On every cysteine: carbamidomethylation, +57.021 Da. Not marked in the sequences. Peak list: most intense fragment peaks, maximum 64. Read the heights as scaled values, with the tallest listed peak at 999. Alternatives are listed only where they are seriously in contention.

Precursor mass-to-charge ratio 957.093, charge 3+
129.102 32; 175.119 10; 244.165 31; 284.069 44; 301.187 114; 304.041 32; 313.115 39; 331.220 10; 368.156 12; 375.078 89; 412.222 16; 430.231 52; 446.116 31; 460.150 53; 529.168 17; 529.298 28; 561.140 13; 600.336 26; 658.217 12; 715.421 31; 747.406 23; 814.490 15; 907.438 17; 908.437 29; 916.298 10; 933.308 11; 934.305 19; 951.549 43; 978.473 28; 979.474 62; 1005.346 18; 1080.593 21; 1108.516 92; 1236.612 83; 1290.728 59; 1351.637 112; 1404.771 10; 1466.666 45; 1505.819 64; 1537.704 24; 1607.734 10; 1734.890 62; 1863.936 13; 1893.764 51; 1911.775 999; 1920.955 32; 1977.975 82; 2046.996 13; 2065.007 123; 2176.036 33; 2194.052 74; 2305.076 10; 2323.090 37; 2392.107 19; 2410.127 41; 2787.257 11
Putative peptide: [Gln->pyro-Glu]-QSNM[Oxidation]SEESGGEGGDTNPLEHVGVVERR
Match confidence: very high, 99%
Calculated monoisotopic mass: 2868.2580 Da | Bond coverage: 18 of 26 | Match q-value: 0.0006 | Protein: Sodium stibogluconate resistance protein (Tb07.27E10.660, Q57ZF5)
Ions assigned: [(175.12, "y1"), (331.22, "y2"), (715.42, "y6"), (814.49, "y7"), (951.55, "y8"), (1080.59, "y9"), (1290.73, "y11"), (1404.77, "y12"), (1505.82, "y13"), (1734.89, "y16"), (1863.94, "y17"), (1920.96, "y18"), (1977.98, "y19"), (2065.01, "y20"), (2194.05, "y21"), (2323.09, "y22"), (2410.13, "y23"), (313.12, "b3"), (460.15, "b4"), (2047.00, "y20-H2O"), (2176.04, "y21-H2O"), (2305.08, "y22-H2O"), (2392.11, "y23-H2O"), (529.17, "b5-H2O"), (658.22, "b6-H2O")]

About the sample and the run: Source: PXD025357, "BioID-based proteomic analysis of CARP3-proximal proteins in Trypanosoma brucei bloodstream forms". Organism: Trypanosoma brucei. The sample: material: cells; time: bloodstream form. The proteins had been digested by trypsin. The measurements were made on Q Exactive. Fragment m/z values are singly charged equivalents where a charge could be assigned, and as recorded otherwise.